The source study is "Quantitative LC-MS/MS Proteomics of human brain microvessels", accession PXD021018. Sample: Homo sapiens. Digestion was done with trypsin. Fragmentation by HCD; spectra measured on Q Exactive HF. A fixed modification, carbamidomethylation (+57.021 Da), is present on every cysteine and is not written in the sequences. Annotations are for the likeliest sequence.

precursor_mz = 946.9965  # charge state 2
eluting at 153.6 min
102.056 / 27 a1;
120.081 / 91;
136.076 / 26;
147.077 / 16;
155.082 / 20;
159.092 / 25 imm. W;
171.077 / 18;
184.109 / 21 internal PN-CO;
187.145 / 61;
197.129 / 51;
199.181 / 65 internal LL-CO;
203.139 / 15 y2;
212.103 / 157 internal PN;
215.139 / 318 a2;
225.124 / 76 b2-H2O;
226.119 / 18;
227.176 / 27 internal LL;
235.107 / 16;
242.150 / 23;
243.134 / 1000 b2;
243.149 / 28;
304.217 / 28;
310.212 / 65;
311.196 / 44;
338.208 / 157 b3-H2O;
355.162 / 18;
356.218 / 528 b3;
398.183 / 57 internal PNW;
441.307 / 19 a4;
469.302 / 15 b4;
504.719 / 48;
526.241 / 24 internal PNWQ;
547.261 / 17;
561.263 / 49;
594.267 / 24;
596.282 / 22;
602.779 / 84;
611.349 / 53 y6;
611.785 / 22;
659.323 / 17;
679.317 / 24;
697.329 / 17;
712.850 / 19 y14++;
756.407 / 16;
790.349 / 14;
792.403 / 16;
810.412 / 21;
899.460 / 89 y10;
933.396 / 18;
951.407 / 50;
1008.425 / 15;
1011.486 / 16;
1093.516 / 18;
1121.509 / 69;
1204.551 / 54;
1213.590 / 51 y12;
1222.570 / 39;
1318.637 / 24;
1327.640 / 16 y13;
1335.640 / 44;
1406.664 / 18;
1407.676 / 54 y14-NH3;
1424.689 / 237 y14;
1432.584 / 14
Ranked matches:
  ELLLPNWQGSGSHGLTIA | high, 90%
Elemental formula: C85H133N23O26; Precursor error: -0.4 ppm; Explained intensity: 70%; Bonds covered: 8 of 17; Measured neutral mass: 1891.978 Da; Order not fixed by the main ion series: E1-L2, W7-Q8, G9-S12, H13-T16, I17-A18